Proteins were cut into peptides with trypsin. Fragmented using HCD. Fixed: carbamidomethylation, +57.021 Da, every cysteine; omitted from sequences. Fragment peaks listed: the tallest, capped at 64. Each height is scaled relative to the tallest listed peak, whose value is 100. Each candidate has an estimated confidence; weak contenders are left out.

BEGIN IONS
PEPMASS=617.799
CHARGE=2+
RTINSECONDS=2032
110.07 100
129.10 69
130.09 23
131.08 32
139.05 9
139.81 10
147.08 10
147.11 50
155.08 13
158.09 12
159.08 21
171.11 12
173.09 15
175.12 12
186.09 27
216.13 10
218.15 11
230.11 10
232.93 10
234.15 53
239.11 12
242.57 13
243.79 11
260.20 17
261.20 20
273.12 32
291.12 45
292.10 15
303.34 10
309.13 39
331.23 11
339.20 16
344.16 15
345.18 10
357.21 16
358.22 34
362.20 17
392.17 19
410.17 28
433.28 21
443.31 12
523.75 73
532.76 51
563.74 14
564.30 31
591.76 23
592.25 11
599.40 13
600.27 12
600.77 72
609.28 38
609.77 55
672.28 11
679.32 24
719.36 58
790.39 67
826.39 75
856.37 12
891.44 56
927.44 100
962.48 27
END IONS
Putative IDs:
- SANATAAESDVAK: almost certain
Modifications: none
Elemental formula: C49H83N15O22
Backbone bonds with an ion: 7 of 12
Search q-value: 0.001
Peak identities: {"y1-H2O": 129.10, "y8": 790.39, "y7": 719.36, "y9": 891.44, "y1": 147.11, "prec-NH3++": 609.28, "a2": 131.08, "b3": 273.12, "y10": 962.48, "y1-NH3": 130.09, "b2": 159.08, "b4": 344.16, "y2": 218.15}